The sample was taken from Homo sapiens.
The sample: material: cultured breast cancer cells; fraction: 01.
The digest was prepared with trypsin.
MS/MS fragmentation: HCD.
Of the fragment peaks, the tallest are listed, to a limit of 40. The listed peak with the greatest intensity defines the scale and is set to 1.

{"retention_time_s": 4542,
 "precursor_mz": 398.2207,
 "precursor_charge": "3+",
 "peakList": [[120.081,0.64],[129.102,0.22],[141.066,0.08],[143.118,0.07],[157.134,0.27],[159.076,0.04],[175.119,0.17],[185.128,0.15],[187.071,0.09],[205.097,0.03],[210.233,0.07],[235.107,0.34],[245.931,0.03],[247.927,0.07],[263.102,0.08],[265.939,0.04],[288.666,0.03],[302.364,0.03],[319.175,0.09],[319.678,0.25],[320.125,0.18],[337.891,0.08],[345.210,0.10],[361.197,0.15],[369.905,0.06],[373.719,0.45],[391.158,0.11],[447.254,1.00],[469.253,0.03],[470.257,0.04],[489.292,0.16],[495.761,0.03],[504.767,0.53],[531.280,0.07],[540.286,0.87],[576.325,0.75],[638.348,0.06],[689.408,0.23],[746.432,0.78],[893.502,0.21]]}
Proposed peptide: IADFGLSKWR (99%)
Modifications: none
Formula: C56H85N15O14
Matched intensity: 85%
Protein match: Receptor-interacting serine/threonine-protein kinase 2 (RIPK2, O43353)
Taxon: Homo sapiens
Stretches of unproven order: none
Marked peaks: 120.081 [imm F], 157.134 [a2+], 159.076 [int AD-CO], 175.119 [y1+], 185.128 [b2+], 187.071 [int AD], 205.097 [int FG], 235.107 [int DF-CO], 263.102 [int DF], 288.666 [y4++], 320.125 [int DFG], 345.210 [y5++], 361.197 [y2+], 373.719 [y6++], 447.254 [y7++], 489.292 [y3+], 495.761 [y8-H2O++], 504.767 [y8++], 531.280 [y9-H2O++], 540.286 [y9++], 576.325 [y4+], 689.408 [y5+], 746.432 [y6+], 893.502 [y7+]